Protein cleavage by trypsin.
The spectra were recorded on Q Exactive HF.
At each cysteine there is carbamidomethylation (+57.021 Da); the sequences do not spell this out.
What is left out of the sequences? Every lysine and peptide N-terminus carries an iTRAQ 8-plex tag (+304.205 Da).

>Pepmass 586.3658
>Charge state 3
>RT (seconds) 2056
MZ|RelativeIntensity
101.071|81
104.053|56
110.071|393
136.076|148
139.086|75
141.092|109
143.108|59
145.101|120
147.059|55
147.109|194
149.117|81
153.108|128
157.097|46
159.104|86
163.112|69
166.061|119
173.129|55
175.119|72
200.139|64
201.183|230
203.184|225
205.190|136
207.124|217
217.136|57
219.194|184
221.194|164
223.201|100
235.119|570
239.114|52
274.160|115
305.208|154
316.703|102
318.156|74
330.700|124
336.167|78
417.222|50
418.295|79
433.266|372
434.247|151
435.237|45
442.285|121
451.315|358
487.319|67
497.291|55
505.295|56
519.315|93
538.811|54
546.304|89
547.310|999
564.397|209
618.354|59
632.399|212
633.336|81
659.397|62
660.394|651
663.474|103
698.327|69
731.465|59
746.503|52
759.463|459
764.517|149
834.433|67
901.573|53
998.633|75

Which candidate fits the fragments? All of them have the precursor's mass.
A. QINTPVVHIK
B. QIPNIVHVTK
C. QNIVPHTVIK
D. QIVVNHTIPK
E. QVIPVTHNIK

Answer: C
b and y ions matched to peaks: 4 for A, 2 for B, 11 for C, 2 for D and 3 for E.

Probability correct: 0.99
Matched peaks: 101.071 -> imm. Q; 110.071 -> imm. H; 207.124 -> int. PH-CO; 235.119 -> int. PH; 239.114 -> int. HT; 318.156 -> int. PHT-H2O; 336.167 -> int. PHT; 433.266 -> b1; 442.285 -> y5-H2O 2+; 451.315 -> y1; 497.291 -> b6 2+; 519.315 -> a2; 538.811 -> b7-H2O 2+; 547.310 -> b2; 564.397 -> y2; 632.399 -> a3; 660.394 -> b3; 663.474 -> y3; 731.465 -> a4; 746.503 -> y4-H2O; 759.463 -> b4; 764.517 -> y4; 901.573 -> y5; 998.633 -> y6